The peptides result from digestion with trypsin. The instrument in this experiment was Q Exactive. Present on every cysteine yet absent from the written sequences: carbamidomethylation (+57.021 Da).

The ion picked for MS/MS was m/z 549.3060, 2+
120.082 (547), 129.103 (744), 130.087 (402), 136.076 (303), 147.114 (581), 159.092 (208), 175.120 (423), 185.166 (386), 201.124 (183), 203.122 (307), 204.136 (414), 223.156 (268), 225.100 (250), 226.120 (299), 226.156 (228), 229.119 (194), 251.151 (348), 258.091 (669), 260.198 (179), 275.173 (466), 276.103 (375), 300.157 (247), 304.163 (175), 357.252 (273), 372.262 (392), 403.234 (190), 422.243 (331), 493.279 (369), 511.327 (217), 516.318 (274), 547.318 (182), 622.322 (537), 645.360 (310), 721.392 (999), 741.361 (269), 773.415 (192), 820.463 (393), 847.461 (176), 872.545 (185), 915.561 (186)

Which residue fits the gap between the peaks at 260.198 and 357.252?
Delta = 97.054; match: proline (P) (residue mass 97.053).

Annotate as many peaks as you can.
y1 +K = 147.114; y2 +I = 260.198; y3 +P = 357.252; y7 = 847.461; b2 +HL = 251.151; b6 = 741.361; y1-H2O = 129.103; y1-NH3 = 130.087; a2 = 223.156; imm F = 120.082

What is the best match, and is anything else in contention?
HLFDVEPIK
Chance of being right: 99%

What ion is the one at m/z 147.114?
m/z 147.114 corresponds to y1, i.e. the last residue (K), charge 1+.